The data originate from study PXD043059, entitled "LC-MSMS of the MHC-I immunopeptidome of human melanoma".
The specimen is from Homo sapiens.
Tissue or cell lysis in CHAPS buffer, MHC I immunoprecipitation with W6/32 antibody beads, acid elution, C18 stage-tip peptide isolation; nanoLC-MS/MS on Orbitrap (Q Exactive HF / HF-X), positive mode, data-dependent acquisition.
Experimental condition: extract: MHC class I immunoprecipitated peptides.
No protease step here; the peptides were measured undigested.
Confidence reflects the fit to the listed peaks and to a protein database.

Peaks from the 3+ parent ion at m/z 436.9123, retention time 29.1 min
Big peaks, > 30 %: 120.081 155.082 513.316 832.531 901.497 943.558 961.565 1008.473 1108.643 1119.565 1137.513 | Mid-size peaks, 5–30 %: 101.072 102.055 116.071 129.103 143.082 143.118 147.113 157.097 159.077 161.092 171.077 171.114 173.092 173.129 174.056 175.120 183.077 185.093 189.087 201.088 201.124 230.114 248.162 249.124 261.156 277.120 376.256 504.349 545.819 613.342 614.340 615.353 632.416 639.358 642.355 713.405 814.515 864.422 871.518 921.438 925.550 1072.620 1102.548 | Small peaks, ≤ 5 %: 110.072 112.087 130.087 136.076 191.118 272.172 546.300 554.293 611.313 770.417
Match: EAFESLQKKTK (confidence 99%)
Mods: none
Formula: C58H97N15O19
Precursor error: +5.0 ppm
Explained intensity: 47%
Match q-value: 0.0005
Source protein: Muskelin (MKLN1, Q9UL63)
Location: 191-201
Species: Homo sapiens
Precursor neutral mass: 1307.715 Da
Order taken from the database: E1-A2, S5-L6
Peak labels: 120.08 imm(F), 1108.64 y9, 832.53 y7, 943.56 y8-H2O, 961.57 y8, 129.10 y1-H2O, 814.52 y7-H2O, 173.09 a2, 249.12 int FE-CO, 102.06 a1, 183.08 b2-H2O, 116.07 y2-NH3 2+, 173.13 int SL-CO, 277.12 int FE, 201.09 b2, 632.42 y5, 545.82 y9-H2O 2+, 248.16 y2, 147.11 y1, 504.35 y4, 376.26 y3, 101.07 imm(Q), 201.12 int SL, 130.09 y1-NH3
Apparently also in the isolation window: TGAEPGLAR/2 at m/z 436.24, with 159.08 b2, 175.12 y1, 230.11 b3, 513.32 y5, 642.36 y6, 770.42 y8